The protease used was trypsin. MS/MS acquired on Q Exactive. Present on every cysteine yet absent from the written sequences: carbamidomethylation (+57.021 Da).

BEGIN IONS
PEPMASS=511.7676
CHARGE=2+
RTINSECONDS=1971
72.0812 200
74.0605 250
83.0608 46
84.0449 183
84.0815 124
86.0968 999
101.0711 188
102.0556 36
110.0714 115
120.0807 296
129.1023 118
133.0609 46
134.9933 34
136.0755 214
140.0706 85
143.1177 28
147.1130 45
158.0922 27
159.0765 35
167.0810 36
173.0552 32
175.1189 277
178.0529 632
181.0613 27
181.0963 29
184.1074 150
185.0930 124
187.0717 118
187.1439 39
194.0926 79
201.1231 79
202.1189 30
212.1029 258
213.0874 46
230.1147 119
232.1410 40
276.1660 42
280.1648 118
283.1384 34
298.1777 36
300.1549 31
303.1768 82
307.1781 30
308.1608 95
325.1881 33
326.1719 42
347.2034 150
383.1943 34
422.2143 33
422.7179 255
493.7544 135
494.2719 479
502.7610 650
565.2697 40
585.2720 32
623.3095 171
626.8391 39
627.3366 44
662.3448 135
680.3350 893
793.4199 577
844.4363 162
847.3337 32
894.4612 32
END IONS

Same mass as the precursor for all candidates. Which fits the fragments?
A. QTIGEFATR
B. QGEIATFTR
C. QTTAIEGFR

A = QTIGEFATR. Ion matches (b and y): 9 for A, 3 for B and 4 for C.

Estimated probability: 0.99
Assigned peaks: 74.0605 [immonium T], 84.0449 [immonium E-H2O], 86.0968 [immonium L/I], 101.0711 [a1], 102.0556 [immonium E], 120.0807 [immonium F], 158.0922 [y1-NH3], 159.0765 [int. GE-CO], 175.1189 [y1], 187.0717 [int. GE], 202.1189 [a2], 212.1029 [b2-H2O], 213.0874 [b2-NH3], 230.1147 [b2], 276.1660 [y2], 300.1549 [int. IGE], 325.1881 [b3-H2O], 326.1719 [b3-NH3], 347.2034 [y3], 383.1943 [b4-NH3], 494.2719 [y4], 502.7610 [parent-H2O²⁺], 623.3095 [y5], 680.3350 [y6], 793.4199 [y7], 894.4612 [y8]